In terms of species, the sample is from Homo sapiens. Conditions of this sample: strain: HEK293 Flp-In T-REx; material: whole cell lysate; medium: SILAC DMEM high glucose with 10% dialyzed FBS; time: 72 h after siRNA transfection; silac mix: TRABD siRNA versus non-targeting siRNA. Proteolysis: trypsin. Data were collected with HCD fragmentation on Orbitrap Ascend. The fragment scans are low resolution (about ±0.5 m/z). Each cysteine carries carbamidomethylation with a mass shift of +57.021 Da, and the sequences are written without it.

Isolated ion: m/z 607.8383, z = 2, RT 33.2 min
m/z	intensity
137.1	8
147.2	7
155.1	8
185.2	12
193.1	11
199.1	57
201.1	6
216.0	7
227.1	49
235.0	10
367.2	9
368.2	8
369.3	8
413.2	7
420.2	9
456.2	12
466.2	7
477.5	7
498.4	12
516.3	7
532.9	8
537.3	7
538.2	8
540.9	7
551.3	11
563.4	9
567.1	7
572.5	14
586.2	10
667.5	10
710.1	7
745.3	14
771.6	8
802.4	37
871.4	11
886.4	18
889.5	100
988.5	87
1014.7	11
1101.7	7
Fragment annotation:
y9: 889.5
y10: 988.5
a2: 199.1
b2: 227.1
y8: 802.4
y7: 745.3
y4: 456.2
y11++: 551.3
y9-H2O: 871.4
y1-H2O: 137.1
y1: 155.1
y3: 369.3
b4: 413.2
y11: 1101.7
Candidate: LLVSGSSDSTLK[+8.0142]
Assignment confidence: confident
Other candidates: -
Modified residues: a heavy SILAC label on K12
Calculated monoisotopic mass: 1213.6645 Da
Explained intensity: 64%
Cleavages seen: 8 of 11
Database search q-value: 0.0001
Source protein: Notchless protein homolog 1 (NLE1, Q9NVX2)
Location: 428-439
Species: Homo sapiens
Precursor neutral mass: 1213.662 Da